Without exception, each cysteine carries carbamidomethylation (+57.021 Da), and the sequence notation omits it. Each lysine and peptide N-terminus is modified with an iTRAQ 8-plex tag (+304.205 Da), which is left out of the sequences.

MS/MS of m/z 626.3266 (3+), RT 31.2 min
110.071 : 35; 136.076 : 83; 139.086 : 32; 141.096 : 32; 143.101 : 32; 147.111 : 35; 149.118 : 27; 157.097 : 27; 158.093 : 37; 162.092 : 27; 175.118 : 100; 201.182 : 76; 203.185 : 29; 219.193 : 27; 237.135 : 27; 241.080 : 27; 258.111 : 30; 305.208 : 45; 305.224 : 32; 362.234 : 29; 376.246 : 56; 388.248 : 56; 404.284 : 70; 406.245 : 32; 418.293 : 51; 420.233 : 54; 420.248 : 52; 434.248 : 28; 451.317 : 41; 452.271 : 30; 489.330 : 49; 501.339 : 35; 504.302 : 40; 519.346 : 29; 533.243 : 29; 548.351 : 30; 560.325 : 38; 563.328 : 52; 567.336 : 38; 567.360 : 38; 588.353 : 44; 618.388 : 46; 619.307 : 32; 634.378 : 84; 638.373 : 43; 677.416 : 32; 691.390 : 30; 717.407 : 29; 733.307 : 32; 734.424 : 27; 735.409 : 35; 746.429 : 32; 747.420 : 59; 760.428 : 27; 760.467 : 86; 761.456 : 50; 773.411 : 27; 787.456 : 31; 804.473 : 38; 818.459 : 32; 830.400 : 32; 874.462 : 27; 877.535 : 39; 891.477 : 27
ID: ALEEAANSGGLNLSAR
Confidence in the match: high
Mods: only the fixed ones; Elemental formula: C71[13C]7H133N24[15N]O28; Calculated mass: 1875.9957 Da; Precursor error: -20.1 ppm; Matched intensity: 18%; Bonds covered: 9 of 15; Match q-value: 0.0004; Species: Felis catus; Residues the ladder does not order: A6-N7, G9-L11, N12-A15
Matched peaks:
m/z 158.093: y1-NH3+
m/z 175.118: y1+
m/z 376.246: b1+
m/z 489.330: b2+
m/z 560.325: y5+
m/z 618.388: b3+
m/z 747.420: b4+
m/z 787.456: y8+
m/z 818.459: b5+
m/z 874.462: y9+

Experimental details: Organism of origin: Felis catus. The sample: time: 7 days post-infection. Enzyme used for proteolysis: trypsin. Spectra from TripleTOF 5600.